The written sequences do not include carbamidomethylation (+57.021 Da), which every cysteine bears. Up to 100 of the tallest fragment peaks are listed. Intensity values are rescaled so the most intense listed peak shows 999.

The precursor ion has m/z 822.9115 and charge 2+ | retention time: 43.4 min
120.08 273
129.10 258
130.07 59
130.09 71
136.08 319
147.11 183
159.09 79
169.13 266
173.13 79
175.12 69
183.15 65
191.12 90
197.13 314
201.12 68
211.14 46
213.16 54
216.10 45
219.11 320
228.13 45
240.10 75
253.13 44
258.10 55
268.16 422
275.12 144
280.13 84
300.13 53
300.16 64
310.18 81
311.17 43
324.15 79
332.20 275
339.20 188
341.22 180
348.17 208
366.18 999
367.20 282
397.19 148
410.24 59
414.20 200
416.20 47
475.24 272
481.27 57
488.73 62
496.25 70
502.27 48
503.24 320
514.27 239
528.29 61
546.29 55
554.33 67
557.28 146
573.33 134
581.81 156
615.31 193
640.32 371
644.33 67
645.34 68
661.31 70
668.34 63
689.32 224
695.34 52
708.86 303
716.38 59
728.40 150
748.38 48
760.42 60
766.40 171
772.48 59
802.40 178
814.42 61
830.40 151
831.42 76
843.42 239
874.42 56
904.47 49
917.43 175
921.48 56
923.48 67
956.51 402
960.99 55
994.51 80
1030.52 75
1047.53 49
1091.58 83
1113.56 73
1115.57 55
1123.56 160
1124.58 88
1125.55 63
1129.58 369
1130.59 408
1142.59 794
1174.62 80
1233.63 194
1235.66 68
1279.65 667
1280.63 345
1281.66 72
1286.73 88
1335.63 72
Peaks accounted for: imm(F) = 120.08; y1-18 = 129.10; y1-17 = 130.09; imm(Y) = 136.08; y1 = 147.11; imm(W) = 159.09; a2 = 201.12; int HH = 275.12; y2 = 310.18; int HW = 324.15; b3-18 = 348.17; b3 = 366.18; y3 = 367.20; a4 = 475.24; y4-18 = 496.25; b4 = 503.24; y4 = 514.27; b9-18(2+) = 557.28; y5 = 615.31; y10(2+) = 640.32; b11(2+) = 668.34; b5 = 689.32; y11(2+) = 708.86; y6 = 728.40; b6 = 802.40; y7 = 843.42; b7 = 917.43; y8 = 956.51; b8 = 1030.52; y9-18 = 1124.58; y9-17 = 1125.55; y9 = 1142.59; y10 = 1279.65
Possible identities:
- DLHHWIDLTFGYK, firm, 99%
Modifications: none
Elemental formula: C79H109N19O20
Monoisotopic mass: 1643.8096 Da
Mass error: -0.7 ppm
Share of listed intensity explained: 52%
Backbone bonds with an ion: 11 of 12
From protein: WD repeat-containing protein 81 (WDR81, Q562E7)
Measured neutral mass: 1643.808 Da

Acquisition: The sample was sourced from Homo sapiens. Conditions of this sample: run type: fraction series; strain: Hep3B; material: cells; health: hepatocellular carcinoma; method: Q Exactive, data-dependent LC-MS/MS; fraction: fraction 17. Precursor fragmentation: HCD.